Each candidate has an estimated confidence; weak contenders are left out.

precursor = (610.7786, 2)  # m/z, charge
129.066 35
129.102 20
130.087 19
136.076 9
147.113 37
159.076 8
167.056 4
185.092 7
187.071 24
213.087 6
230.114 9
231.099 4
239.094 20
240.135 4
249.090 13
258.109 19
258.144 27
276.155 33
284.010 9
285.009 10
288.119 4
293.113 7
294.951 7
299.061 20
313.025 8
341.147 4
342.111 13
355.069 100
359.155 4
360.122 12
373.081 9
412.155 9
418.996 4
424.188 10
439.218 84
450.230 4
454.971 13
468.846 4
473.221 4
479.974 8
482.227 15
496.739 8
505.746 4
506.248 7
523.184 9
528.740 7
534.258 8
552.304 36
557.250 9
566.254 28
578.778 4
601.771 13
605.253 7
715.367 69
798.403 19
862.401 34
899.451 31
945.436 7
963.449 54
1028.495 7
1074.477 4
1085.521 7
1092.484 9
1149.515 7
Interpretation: AGETM(+15.99)YLYEK (very strong)
Mods: oxidation on M5
Theoretical neutral mass: 1219.5431 Da
Precursor mass error: -0.4 ppm
Intensity explained: 71%
Protein: Protein ECT2 (ECT2, Q9H8V3)
Species: Homo sapiens
Precursor neutral mass: 1219.543 Da
Identified fragments:
129.066 35 b2
129.102 20 y1-H2O
130.087 19 y1-NH3
136.076 9 immonium Y
147.113 37 y1
159.076 8 internal-GE-CO
167.056 4 n/a
185.092 7 n/a
187.071 24 internal-GE
213.087 6 internal-ET-H2O
230.114 9 a3
231.099 4 internal-ET
239.094 20 n/a
240.135 4 n/a
249.090 13 internal-TM(+15.99)
258.109 19 b3
258.144 27 y2-H2O
276.155 33 y2
284.010 9 n/a
285.009 10 n/a
288.119 4 internal-GET
293.113 7 internal-YE
294.951 7 n/a
299.061 20 n/a
313.025 8 n/a
341.147 4 b4-H2O
342.111 13 n/a
355.069 100 n/a
359.155 4 b4
360.122 12 n/a
373.081 9 n/a
412.155 9 internal-TM(+15.99)Y
418.996 4 n/a
424.188 10 internal-M(+15.99)YL
439.218 84 y3
450.230 4 y7-CH4SO^2
454.971 13 n/a
468.846 4 n/a
473.221 4 y7-H2O^2
479.974 8 n/a
482.227 15 y7^2
496.739 8 n/a
505.746 4 n/a
506.248 7 n/a
523.184 9 n/a
528.740 7 n/a
534.258 8 n/a
552.304 36 y4
557.250 9 n/a
566.254 28 y9-H2O^2
578.778 4 prec-CH4SO^2
601.771 13 prec-H2O^2
605.253 7 b6-CH4SO
715.367 69 y5
798.403 19 y6-CH4SO
862.401 34 y6
899.451 31 y7-CH4SO
945.436 7 y7-H2O
963.449 54 y7
1028.495 7 y8-CH4SO
1074.477 4 y8-H2O
1085.521 7 y9-CH4SO
1092.484 9 y8
1149.515 7 y9

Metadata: The sample material stems from Homo sapiens. The proteins underwent trypsin digestion. Fragmentation was carried out by HCD.